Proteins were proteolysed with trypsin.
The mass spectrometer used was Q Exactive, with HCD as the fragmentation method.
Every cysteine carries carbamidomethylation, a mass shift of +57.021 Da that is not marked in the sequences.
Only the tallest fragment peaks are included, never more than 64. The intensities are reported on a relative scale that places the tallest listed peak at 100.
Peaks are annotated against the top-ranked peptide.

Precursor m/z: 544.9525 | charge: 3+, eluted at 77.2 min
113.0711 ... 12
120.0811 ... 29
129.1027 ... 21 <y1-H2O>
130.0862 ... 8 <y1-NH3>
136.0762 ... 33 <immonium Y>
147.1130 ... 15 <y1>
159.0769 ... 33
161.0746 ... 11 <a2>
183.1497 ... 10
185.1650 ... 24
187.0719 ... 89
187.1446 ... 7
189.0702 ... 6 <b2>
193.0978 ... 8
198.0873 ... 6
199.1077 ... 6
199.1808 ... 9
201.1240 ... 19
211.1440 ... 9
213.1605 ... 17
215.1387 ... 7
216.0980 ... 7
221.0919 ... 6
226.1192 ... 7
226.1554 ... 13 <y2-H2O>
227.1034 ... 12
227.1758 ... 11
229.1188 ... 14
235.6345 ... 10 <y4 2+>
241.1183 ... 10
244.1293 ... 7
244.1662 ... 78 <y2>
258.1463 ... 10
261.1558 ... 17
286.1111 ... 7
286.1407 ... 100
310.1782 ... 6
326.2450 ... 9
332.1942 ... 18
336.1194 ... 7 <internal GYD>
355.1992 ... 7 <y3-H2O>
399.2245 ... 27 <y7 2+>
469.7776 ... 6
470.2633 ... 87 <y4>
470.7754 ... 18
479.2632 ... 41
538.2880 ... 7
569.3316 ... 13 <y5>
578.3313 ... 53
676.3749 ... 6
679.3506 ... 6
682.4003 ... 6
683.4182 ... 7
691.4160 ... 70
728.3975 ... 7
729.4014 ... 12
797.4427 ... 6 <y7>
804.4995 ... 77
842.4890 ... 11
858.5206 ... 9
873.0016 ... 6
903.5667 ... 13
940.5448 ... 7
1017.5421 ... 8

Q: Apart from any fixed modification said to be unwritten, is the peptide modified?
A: Modifications to report: none.

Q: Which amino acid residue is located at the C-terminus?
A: Lysine (K)

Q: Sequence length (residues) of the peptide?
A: The peptide is 15 residues long.

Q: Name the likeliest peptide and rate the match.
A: GMNTLVGYDLVPEPK - secure, 99%
Probable second peptide in the scan: DAVLLVFANK/2 at m/z 545.32, with b2 187.0719, y2 261.1558, b3 286.1407, y3 332.1942, y4 479.2632, y5 578.3313, y6 691.4160, y7 804.4995, y8 903.5667